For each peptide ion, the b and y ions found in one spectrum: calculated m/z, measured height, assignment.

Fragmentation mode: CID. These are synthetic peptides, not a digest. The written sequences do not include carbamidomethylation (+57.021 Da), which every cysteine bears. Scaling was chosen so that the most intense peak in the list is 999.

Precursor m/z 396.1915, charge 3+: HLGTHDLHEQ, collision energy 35
147.076	170	y1+
251.150	430	b2+
263.635	10	y4++
273.643	300	b5++
276.119	90	y2+
308.172	30	b3+
331.156	440	b6++
387.698	749	b7++
389.678	150	y6++
409.219	60	b4+
413.178	110	y3+
456.228	929	b8++
468.712	330	y8++
520.749	999	b9++
525.254	360	y9++
526.262	190	y4+
546.278	50	b5+
641.289	260	y5+
661.305	80	b6+
774.389	90	b7+

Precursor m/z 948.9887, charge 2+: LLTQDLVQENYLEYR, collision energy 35
328.223	30	b3+
338.182	230	y2+
456.282	20	b4+
467.225	250	y3+
557.762	50	y8++
571.309	50	b5+
580.309	330	y4+
663.838	20	y10++
684.393	120	b6+
721.352	20	y11++
743.372	150	y5+
783.461	250	b7+
785.381	60	y12++
835.905	170	y13++
857.415	400	y6+
892.447	30	y14++
911.520	120	b8+
986.458	400	y7+
1040.562	110	b9+
1114.516	999	y8+
1154.605	70	b10+
1213.585	440	y9+
1317.668	170	b11+
1326.669	150	y10+
1430.753	180	b12+
1441.696	160	y11+
1559.795	150	b13+
1670.802	20	y13+
1722.859	50	b14+

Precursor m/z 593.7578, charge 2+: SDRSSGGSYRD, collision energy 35
203.066	10	b2+
290.146	10	y2+
359.167	40	b3+
446.199	20	b4+
453.209	10	y3+
492.728	999	y9++
527.239	260	b10++
533.231	50	b5+
540.241	130	y4+
550.242	40	y10++
647.274	40	b7+
654.284	60	y6+
734.306	80	b8+
741.316	80	y7+
828.348	180	y8+
897.370	60	b9+

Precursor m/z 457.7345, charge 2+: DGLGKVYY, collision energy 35
173.056	40	b2+
182.081	390	y1+
286.140	310	b3+
315.168	20	y5++
343.161	40	b4+
345.145	200	y2+
367.198	40	b7++
371.710	190	y6++
400.221	50	y7++
444.213	60	y3+
471.256	40	b5+
570.325	140	b6+
572.308	60	y4+
629.329	999	y5+
733.388	659	b7+
742.413	70	y6+
799.435	30	y7+

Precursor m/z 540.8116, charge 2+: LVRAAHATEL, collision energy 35
213.160	20	b2+
261.145	20	y2+
324.701	60	b6++
360.219	140	b7++
362.192	40	y3+
369.261	50	b3+
410.743	330	b8++
433.229	50	y4+
434.735	20	y8++
440.298	20	b4+
475.264	999	b9++
484.270	110	y9++
511.335	110	b5+
570.288	40	y5+
648.394	220	b6+
712.362	10	y7+
719.431	220	b7+
820.479	100	b8+
868.464	30	y8+

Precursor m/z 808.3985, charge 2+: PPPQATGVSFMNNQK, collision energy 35
389.214	20	y3+
420.224	20	b4+
491.261	40	b5+
503.257	40	y4+
563.271	10	y10++
592.309	30	b6+
634.298	50	y5+
649.330	10	b7+
662.819	30	y12++
711.346	440	y13++
748.399	110	b8+
759.872	999	y14++
781.366	70	y6+
835.431	20	b9+
868.398	170	y7+
967.467	30	y8+
982.499	30	b10+
1024.488	100	y9+
1113.540	40	b11+
1125.536	100	y10+
1196.573	100	y11+
1227.583	30	b12+
1324.631	20	y12+
1341.626	20	b13+
1421.684	180	y13+
1469.684	20	b14+

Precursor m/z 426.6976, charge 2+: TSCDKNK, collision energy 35
147.113	106	y1+
189.087	361	b2+
261.156	255	y2+
332.658	786	y5++
349.118	106	b3+
353.645	21	b6++
376.174	786	y6++
389.251	553	y3+
464.145	404	b4+
504.278	298	y4+
592.240	85	b5+
664.308	999	y5+
706.282	276	b6+
751.340	128	y6+

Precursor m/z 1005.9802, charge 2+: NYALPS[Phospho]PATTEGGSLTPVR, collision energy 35
349.151	260	b3+
371.240	90	y3+
462.235	100	b4+
472.288	110	y4+
559.287	10	b5+
585.372	40	y5+
643.341	40	y13++
672.404	30	y6+
726.286	350	b6+
729.425	40	y7+
775.367	999	y15++
786.447	140	y8+
823.339	50	b7+
831.909	250	y16++
867.427	110	y17++
894.376	70	b8+
915.489	60	y9+
948.959	160	y18++
1016.537	120	y10+
1096.471	10	b10+
1117.585	80	y11+
1225.514	10	b11+
1285.675	140	y13+
1452.673	110	y14+
1539.673	30	b15+
1549.726	689	y15+
1640.720	10	b16+
1662.810	30	y16+
1733.847	10	y17+
1836.842	20	b18+

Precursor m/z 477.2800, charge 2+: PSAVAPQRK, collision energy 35
147.113	90	y1+
185.092	80	b2+
256.129	230	b3+
264.666	20	y4++
300.185	50	y5++
303.214	20	y2+
349.719	40	y6++
355.198	250	b4+
385.238	340	y7++
404.227	140	b8++
426.235	280	b5+
428.754	320	y8++
431.272	90	y3+
523.287	30	b6+
528.325	999	y4+
599.362	819	y5+
651.346	30	b7+
698.431	260	y6+
769.468	200	y7+
807.447	60	b8+
856.500	100	y8+

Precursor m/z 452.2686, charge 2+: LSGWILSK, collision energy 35
147.113	20	y1+
201.123	330	b2+
234.145	100	y2+
347.229	90	y3+
352.211	20	y6++
395.727	40	y7++
444.224	380	b4+
460.313	100	y4+
557.308	60	b5+
646.392	60	y5+
670.392	70	b6+
703.414	999	y6+
757.424	20	b7+
790.446	350	y7+

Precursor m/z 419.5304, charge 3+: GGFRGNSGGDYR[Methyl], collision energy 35
189.135	70	y1+
209.614	20	b4++
234.116	80	y3++
262.119	220	b3+
291.138	200	y5++
295.146	60	b6++
334.654	370	y6++
338.662	200	b7++
352.198	929	y2+
367.172	270	b8++
391.675	140	y7++
395.683	210	b9++
453.197	500	b10++
467.225	340	y3+
475.241	50	b5+
498.236	130	y9++
524.246	999	y4+
534.728	40	b11++
571.771	480	y10++
581.268	659	y5+
589.284	270	b6+
600.281	30	y11++
668.300	90	y6+
676.316	110	b7+
733.338	40	b8+
790.359	10	b9+

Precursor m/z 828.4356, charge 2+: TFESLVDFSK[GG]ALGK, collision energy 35
249.123	40	b2+
317.218	90	y3+
378.166	80	b3+
388.255	120	y4+
465.198	40	b4+
539.798	20	y9++
578.282	100	b5+
596.340	30	y10++
630.393	160	y5+
639.856	80	y11++
670.330	20	b11++
677.350	120	b6+
704.378	240	y12++
717.425	340	y6+
726.872	10	b12++
755.383	20	b13++
777.912	60	y13++
792.377	140	b7+
864.494	360	y7+
939.446	80	b8+
979.521	999	y8+
1026.478	60	b9+
1078.589	789	y9+
1191.673	130	y10+
1268.616	60	b10+
1278.705	180	y11+
1339.653	70	b11+
1407.748	60	y12+
1452.737	220	b12+
1509.758	50	b13+

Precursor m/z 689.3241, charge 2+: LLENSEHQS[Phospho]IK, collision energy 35
227.175	310	b2+
260.197	300	y2+
346.660	90	y5++
356.218	160	b3+
411.181	90	y6++
412.201	100	b7++
427.195	100	y3+
470.261	150	b4+
476.230	140	b8++
511.719	290	y8++
555.254	170	y4+
557.293	50	b5+
576.240	360	y9++
616.271	240	b10++
632.782	999	y10++
692.313	20	y5+
821.355	180	y6+
823.394	509	b7+
908.387	490	y7+
951.453	420	b8+
1022.430	420	y8+
1118.451	60	b9+
1151.473	310	y9+
1231.535	280	b10+

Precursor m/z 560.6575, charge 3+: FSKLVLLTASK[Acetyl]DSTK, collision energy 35
225.613	10	y4++
235.108	10	b2+
248.160	60	y2+
310.666	50	y5++
335.193	80	y3+
344.723	40	b6++
354.182	100	y6++
363.203	40	b3+
389.701	180	y7++
401.265	280	b7++
440.225	509	y8++
450.219	280	y4+
451.789	390	b8++
476.287	70	b4+
487.308	509	b9++
496.767	110	y9++
530.824	300	b10++
553.309	50	y10++
575.355	90	b5+
602.843	10	y11++
615.876	190	b11++
620.325	240	y5+
673.390	160	b12++
688.439	230	b6+
707.357	999	y6+
716.906	130	b13++
723.432	20	y13++
766.948	230	y14++
778.394	380	y7+
801.523	400	b7+
879.442	240	y8+
902.571	150	b8+
973.608	90	b9+
992.526	20	y9+